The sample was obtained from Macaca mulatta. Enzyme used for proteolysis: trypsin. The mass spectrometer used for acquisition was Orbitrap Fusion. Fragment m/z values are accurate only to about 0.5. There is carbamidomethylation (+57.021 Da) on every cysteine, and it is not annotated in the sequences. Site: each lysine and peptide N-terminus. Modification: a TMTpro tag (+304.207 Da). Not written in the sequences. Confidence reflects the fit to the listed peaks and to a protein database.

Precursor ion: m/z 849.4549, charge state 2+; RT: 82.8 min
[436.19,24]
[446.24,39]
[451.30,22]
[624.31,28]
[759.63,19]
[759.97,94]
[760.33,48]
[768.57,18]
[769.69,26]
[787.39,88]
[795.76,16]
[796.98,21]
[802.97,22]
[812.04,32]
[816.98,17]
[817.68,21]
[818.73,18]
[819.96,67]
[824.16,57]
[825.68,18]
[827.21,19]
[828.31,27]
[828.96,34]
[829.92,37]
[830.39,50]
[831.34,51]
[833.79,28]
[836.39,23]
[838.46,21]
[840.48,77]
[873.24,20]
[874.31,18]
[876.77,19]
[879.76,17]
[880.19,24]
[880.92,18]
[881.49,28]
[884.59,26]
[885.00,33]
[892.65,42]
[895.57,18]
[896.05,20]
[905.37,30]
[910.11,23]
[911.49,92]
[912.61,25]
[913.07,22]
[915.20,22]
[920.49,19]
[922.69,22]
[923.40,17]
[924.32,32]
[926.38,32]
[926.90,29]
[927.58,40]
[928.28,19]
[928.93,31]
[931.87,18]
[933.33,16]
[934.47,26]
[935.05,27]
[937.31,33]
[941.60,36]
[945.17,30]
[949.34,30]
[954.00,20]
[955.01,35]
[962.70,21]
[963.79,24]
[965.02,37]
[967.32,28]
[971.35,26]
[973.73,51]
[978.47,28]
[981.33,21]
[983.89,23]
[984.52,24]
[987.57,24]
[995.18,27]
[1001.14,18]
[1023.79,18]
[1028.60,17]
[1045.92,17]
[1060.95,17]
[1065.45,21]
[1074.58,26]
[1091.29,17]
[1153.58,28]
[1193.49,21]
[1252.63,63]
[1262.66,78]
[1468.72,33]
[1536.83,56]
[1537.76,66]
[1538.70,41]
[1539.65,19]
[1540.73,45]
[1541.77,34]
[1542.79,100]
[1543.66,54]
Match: MGMYPGVLVPSSR
Match confidence: confident, 99%
Other possibilities: none
Mods: only the fixed ones
Molecular formula: C69[13C]7H125N17[15N]2O20S2
Calculated mass: 1696.8965 Da
Explained intensity: 19%
Cleavages seen: 6 of 12
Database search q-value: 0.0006
Observed mass: 1696.895 Da
Annotated peaks: y4 446.24 | y9 911.49 | y10 1074.58 | y12 1262.66 | b1 436.19 | b3 624.31 | b4 787.39 | b6 941.60 | b8 1153.58 | b9 1252.63 | b6-H2O 923.40 | precursor-H2O++ 840.48 | y9 13C 912.61